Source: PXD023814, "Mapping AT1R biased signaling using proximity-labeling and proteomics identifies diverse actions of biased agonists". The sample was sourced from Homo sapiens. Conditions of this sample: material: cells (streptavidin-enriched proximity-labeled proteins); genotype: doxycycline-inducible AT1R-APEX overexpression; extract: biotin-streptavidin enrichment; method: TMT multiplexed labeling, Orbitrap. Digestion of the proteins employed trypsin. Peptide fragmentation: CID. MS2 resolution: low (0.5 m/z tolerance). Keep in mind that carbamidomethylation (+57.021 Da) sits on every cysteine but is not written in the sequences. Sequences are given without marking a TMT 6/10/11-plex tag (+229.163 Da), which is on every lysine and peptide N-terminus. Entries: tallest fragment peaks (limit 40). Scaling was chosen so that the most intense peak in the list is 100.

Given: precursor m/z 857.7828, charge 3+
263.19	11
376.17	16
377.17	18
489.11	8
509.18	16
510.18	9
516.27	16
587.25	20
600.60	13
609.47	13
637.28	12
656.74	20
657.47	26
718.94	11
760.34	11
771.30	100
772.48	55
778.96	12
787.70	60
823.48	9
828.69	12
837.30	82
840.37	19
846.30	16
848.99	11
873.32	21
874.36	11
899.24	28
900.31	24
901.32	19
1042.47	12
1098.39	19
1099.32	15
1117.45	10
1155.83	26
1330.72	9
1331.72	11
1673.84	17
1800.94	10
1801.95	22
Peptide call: ATNPFLNETLQDVQPSPINPF
How sure: probable, 90%
Modifications: only the fixed ones
Elemental formula: C114[13C]4H180N27[15N]O36
Theoretical neutral mass: 2570.3220 Da
Precursor mass error: +1.8 ppm
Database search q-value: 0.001
Protein: Stonin-2 (STON2, Q8WXE9)
Position in protein: 311-331
Neutral mass: 2570.327 Da
Residues the ladder does not order: A1-N3, P4-F5, N7-T9, Q11-D12, P15-S16, P17-I18, P20-F21
Peak labels: 263.19 is y2 | 377.17 is y3 | 587.25 is y5 | 771.30 is y7 | 899.24 is y8 | 516.27 is b3 | 760.34 is b5 | 873.32 is b6 | 609.47 is b9++ | 1330.72 is b10 | 787.70 is b12++ | 837.30 is b13++ | 1800.94 is b14 | 656.74 is b10-H2O++ | 1098.39 is b18++ or b8-H2O | 772.48 is y7 M+1 | 874.36 is b6 M+1